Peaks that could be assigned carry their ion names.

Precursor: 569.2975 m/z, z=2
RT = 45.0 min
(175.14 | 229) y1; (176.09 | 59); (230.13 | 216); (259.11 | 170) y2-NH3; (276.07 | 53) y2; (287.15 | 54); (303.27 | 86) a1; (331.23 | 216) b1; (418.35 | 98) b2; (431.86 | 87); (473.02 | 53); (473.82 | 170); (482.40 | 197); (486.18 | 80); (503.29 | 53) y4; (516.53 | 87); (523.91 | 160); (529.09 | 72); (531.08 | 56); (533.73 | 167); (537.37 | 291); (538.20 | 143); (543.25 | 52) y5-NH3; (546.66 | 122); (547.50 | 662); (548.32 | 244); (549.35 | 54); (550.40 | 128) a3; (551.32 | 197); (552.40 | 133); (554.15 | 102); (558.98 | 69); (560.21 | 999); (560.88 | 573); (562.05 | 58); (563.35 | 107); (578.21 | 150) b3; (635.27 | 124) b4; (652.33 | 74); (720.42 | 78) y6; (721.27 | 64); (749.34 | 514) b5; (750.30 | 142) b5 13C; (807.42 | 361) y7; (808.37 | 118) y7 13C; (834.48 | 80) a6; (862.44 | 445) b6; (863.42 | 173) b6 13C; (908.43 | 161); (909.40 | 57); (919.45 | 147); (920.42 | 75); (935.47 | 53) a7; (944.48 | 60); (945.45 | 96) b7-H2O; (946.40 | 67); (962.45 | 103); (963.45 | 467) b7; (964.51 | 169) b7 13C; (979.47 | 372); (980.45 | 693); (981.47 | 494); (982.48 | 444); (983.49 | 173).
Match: [TMT6plex]-TSC[Carbamidomethyl]GNITR (99%)
Mods: a TMT 6/10/11-plex tag on the N-terminus and carbamidomethylation on C3
Mass error: -0.6 ppm
Share of listed intensity explained: 33%
Backbone bonds with an ion: 7 of 7
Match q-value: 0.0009
From protein: Zinc finger protein 687 (ZNF687, Q8N1G0)
Protein positions: 337-344
Precursor neutral mass: 1136.580 Da
Order not fixed by the main ion series: none

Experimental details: The sample was obtained from Homo sapiens. Digestion was done with trypsin. Instrument and fragmentation method: Orbitrap Fusion, CID. Low-resolution MS/MS; allow 0.5 m/z on fragment masses.